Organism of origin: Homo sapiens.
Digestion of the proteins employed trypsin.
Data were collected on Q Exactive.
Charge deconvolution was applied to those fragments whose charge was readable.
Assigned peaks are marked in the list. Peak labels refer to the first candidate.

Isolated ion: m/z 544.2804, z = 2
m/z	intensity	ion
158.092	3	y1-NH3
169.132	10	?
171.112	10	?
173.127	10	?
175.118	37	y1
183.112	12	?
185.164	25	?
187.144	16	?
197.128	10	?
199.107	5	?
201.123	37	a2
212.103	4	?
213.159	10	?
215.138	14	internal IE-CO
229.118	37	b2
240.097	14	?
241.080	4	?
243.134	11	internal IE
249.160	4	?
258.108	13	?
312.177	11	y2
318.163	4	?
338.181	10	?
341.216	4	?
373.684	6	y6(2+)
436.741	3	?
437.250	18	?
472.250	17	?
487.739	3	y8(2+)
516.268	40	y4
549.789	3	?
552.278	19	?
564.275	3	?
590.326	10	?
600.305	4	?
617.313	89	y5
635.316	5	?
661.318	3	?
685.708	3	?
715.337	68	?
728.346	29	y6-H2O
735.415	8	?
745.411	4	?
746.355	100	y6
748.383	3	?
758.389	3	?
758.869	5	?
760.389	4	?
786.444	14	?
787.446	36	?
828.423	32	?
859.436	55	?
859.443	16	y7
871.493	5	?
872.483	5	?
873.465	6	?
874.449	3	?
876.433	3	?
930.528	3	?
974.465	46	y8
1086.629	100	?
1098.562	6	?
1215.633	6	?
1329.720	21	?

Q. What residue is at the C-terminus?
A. Arginine, written R.

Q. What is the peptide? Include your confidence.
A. LDIETGFHR
Confidence: 99%
Other candidates: -

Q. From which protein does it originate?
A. Protein SGT1 homolog (SUGT1, Q9Y2Z0), residues 108 to 116.